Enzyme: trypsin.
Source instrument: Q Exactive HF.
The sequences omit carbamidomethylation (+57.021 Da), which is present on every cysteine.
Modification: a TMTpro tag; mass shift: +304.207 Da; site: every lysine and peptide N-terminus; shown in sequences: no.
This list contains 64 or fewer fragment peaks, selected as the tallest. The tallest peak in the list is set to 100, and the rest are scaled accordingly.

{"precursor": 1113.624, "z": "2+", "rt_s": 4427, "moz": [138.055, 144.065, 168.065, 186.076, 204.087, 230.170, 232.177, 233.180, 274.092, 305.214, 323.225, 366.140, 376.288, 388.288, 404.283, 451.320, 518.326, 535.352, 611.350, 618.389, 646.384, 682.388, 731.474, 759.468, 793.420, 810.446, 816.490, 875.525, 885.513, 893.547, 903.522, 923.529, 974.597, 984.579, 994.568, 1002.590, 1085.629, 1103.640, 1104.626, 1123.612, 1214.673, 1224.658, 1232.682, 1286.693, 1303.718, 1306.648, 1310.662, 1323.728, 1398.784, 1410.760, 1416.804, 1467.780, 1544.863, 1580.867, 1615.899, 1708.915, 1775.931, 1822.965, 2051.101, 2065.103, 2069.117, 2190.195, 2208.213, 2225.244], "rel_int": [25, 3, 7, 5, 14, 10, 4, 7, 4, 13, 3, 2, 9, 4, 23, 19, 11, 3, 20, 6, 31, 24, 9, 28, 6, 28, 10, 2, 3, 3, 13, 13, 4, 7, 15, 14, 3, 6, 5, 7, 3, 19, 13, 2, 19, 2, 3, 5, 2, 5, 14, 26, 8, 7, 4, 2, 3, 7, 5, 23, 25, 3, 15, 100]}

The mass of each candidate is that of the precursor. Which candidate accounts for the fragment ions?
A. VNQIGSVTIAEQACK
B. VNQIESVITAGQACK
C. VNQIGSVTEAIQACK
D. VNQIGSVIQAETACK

Answer: C

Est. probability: 0.99
Peak annotations: 305.214: cleaved tag, 376.288: a1+, 404.283: b1+, 451.320: y1+, 518.326: b2+, 611.350: y2+, 618.389: a3+, 646.384: b3+, 682.388: y3+, 731.474: a4+, 759.468: b4+, 793.420: y4-NH3+, 810.446: y4+, 816.490: b5+, 875.525: a6+, 885.513: b6-H2O+, 903.522: b6+, 923.529: y5+, 974.597: a7+, 984.579: b7-H2O+, 994.568: y6+, 1002.590: b7+, 1085.629: b8-H2O+, 1103.640: b8+, 1104.626: parent-H2O++, 1123.612: y7+, 1214.673: b9-H2O+, 1224.658: y8+, 1232.682: b9+, 1286.693: b10-NH3+, 1303.718: b10+, 1323.728: y9+, 1398.784: b11-H2O+, 1410.760: y10+, 1416.804: b11+, 1467.780: y11+, 1544.863: b12+, 1580.867: y12+, 1615.899: b13+, 1708.915: y13+, 1775.931: b14+, 1822.965: y14+